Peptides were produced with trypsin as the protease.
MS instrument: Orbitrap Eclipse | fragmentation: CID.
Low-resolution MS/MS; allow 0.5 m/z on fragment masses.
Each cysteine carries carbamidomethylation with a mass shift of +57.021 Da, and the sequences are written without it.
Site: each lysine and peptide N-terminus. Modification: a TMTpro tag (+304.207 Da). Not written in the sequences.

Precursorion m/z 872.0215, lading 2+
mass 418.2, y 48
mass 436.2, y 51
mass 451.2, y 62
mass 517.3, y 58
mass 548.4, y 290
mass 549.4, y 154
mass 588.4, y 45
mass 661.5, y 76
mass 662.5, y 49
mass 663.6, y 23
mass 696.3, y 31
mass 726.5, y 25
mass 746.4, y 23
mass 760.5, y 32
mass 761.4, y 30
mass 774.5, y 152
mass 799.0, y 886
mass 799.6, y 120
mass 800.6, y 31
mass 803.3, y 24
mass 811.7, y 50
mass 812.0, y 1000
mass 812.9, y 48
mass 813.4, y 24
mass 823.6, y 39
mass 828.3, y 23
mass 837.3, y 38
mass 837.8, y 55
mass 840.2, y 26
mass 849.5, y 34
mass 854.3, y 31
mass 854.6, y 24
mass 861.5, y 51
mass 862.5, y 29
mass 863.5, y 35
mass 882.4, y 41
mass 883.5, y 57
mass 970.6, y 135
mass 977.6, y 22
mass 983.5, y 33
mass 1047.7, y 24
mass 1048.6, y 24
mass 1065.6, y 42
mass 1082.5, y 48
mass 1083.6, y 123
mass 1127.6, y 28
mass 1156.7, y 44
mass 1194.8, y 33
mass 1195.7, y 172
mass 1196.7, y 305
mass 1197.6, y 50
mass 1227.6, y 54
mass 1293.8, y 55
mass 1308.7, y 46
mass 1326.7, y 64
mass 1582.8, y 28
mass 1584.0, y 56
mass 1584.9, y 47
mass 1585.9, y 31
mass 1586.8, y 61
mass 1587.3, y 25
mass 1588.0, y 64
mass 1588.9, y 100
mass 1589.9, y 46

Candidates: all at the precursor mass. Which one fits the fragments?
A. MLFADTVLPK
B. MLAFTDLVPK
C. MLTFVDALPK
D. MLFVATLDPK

A

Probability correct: 99%
What each peak is: 436.2 [b1], 451.2 [y1], 548.4 [y2], 661.5 [y3], 696.3 [b3], 760.5 [y4], 861.5 [y5], 862.5 [y5 isotope], 882.4 [b5], 983.5 [b6], 1047.7 [y7], 1082.5 [b7], 1194.8 [y8], 1195.7 [b8]